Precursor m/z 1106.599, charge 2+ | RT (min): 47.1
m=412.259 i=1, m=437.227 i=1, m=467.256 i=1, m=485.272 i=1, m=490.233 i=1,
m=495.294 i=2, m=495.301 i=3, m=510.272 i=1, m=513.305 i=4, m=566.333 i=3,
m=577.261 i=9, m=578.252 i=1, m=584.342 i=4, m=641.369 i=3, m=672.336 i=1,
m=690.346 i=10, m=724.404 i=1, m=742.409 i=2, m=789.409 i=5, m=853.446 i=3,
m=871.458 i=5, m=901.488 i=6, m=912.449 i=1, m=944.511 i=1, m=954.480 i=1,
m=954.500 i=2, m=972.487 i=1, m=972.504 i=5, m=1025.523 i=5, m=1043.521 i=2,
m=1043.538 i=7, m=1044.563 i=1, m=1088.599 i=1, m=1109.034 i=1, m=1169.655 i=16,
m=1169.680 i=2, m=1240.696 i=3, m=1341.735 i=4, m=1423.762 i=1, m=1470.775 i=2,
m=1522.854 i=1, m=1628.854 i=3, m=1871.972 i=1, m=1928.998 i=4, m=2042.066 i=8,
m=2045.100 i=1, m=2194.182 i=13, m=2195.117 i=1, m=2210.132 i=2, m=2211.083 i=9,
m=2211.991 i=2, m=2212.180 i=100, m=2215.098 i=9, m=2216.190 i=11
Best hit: VAIGATAGTETAPGILVLSDNNK (almost certain, 99%)
PTMs: none; Chemical formula: C95H162N26O34; Bonds covered: 15 of 22; Observed mass: 2211.183 Da; Order taken from the database: V1-A2, P13-L16, D20-K23
Marked peaks:
m=412.259 i=1 [b5], m=437.227 i=1 [n/a], m=467.256 i=1 [n/a], m=485.272 i=1 [n/a], m=490.233 i=1 [y4],
m=495.294 i=2 [b6-H2O], m=495.301 i=3 [n/a], m=510.272 i=1 [n/a], m=513.305 i=4 [b6], m=566.333 i=3 [b7-H2O],
m=577.261 i=9 [y5], m=578.252 i=1 [n/a], m=584.342 i=4 [b7], m=641.369 i=3 [b8], m=672.336 i=1 [y6-H2O],
m=690.346 i=10 [y6], m=724.404 i=1 [b9-H2O], m=742.409 i=2 [b9], m=789.409 i=5 [y7], m=853.446 i=3 [b10-H2O],
m=871.458 i=5 [b10], m=901.488 i=6 [n/a], m=912.449 i=1 [n/a], m=944.511 i=1 [a11], m=954.480 i=1 [b11-H2O],
m=954.500 i=2 [n/a], m=972.487 i=1 [n/a], m=972.504 i=5 [b11], m=1025.523 i=5 [b12-H2O], m=1043.521 i=2 [n/a],
m=1043.538 i=7 [b12], m=1044.563 i=1 [n/a], m=1088.599 i=1 [n/a], m=1109.034 i=1 [n/a], m=1169.655 i=16 [y11],
m=1169.680 i=2 [n/a], m=1240.696 i=3 [y12], m=1341.735 i=4 [y13], m=1423.762 i=1 [b16], m=1470.775 i=2 [y14],
m=1522.854 i=1 [b17], m=1628.854 i=3 [y16], m=1871.972 i=1 [y19], m=1928.998 i=4 [y20], m=2042.066 i=8 [y21],
m=2045.100 i=1 [n/a], m=2194.182 i=13 [n/a], m=2195.117 i=1 [n/a], m=2210.132 i=2 [n/a], m=2211.083 i=9 [n/a],
m=2211.991 i=2 [n/a], m=2212.180 i=100 [precursor], m=2215.098 i=9 [n/a], m=2216.190 i=11 [n/a]

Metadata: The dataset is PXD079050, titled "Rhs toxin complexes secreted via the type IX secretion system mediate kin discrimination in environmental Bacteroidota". organism=Chryseobacterium nematophagum. Sample details: material: culture supernatant (secreted proteins); genotype: wild type; time: overnight culture; extract: TCA precipitation. Digest: trypsin. These spectra were measured on timsTOF HT.